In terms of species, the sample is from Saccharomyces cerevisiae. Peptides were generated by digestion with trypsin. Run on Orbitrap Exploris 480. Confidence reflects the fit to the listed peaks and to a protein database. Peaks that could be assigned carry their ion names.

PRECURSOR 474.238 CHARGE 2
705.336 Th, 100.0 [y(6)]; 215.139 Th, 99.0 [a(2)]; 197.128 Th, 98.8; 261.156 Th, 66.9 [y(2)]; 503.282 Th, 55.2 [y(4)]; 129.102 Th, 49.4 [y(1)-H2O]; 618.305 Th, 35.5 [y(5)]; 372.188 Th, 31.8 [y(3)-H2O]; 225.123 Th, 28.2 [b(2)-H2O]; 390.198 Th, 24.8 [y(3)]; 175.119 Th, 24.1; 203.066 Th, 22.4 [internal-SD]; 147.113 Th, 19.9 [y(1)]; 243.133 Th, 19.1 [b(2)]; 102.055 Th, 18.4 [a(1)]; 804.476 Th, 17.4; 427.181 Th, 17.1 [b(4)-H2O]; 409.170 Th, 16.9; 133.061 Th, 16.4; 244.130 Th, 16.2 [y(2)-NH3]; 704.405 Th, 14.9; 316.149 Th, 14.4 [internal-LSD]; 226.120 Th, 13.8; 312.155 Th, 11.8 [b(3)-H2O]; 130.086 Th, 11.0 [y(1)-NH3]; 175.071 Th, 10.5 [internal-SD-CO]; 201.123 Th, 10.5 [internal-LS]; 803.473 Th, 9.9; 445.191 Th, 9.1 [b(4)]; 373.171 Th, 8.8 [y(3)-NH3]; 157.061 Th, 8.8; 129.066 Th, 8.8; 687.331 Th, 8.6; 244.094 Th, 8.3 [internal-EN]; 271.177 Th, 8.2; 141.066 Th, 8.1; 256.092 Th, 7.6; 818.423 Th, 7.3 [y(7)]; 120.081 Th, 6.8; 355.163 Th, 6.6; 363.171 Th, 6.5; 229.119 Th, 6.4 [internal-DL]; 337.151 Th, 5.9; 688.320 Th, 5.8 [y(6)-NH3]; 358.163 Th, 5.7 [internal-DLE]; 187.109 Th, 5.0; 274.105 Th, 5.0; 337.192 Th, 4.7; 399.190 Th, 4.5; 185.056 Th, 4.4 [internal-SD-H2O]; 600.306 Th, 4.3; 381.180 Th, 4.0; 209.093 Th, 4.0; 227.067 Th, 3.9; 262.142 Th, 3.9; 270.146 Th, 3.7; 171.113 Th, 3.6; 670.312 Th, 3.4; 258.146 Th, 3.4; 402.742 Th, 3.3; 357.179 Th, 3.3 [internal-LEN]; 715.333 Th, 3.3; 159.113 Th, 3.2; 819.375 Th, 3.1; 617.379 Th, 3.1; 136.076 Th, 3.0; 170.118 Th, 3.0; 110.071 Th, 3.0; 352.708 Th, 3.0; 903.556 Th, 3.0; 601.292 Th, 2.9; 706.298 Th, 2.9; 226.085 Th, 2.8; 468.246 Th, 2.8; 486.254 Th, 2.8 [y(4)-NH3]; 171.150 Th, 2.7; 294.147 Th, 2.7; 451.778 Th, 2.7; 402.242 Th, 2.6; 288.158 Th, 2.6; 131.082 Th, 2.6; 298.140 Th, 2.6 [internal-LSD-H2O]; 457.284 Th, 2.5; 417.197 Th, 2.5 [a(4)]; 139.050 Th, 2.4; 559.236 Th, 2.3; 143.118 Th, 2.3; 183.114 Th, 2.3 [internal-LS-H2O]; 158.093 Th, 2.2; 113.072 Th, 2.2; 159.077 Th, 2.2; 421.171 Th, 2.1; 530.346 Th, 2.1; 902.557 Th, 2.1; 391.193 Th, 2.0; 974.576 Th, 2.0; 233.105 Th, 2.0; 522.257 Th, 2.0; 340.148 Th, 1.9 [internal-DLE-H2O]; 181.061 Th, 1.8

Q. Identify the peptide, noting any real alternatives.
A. ELSDLENK 99%

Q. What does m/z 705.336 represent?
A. m/z 705.336 is labelled y(6), which refers to the last 6 residues (SDLENK), charge 1+.

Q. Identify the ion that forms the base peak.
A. The ion observed at m/z 705.336 is y(6). It represents the last 6 residues (SDLENK), charge 1+.

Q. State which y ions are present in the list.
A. y1, y2, y3, y4, y5, y6 and y7.

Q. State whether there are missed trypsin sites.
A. There are none.